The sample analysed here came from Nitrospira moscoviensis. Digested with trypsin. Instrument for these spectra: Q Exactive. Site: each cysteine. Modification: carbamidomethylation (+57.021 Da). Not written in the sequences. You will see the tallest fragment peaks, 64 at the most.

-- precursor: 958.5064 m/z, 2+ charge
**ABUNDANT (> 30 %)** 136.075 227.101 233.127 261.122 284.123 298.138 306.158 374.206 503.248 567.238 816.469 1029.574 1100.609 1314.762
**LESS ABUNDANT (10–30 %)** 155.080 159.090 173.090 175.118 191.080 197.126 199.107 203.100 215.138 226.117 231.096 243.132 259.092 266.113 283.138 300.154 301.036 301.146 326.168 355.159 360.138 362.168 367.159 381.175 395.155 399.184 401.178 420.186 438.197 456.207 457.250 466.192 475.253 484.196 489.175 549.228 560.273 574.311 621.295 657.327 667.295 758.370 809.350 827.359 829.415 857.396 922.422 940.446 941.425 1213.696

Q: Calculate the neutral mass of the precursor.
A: 1914.998 Da, the result of (m/z minus 1.00728) times 2.

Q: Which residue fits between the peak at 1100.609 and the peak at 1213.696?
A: The peaks are 113.087 apart, matching leucine or isoleucine (L/I) with residue mass 113.084.

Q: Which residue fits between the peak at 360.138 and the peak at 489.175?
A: The peaks are 129.037 apart, matching glutamate (E) with residue mass 129.043.

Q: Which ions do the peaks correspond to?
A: y1 at 175.118, y8 at 816.469, y10 at 1029.574, y11 at 1100.609, y12 at 1213.696, y13 at 1314.762, b2 at 231.096, b3 at 360.138, b4 at 489.175, a2 at 203.100

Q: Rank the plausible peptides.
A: TEEELTLANVPFGVGIAR
Assignment confidence: 0.99
Other candidates: none

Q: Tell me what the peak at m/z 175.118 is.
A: Identity of m/z 175.118: y1 - the last residue (R), charge 1+.

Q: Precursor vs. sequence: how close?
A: The theoretical value, m/z 958.5098, yields a relative error of -3.6 ppm.

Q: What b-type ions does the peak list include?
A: b2, b3 and b4.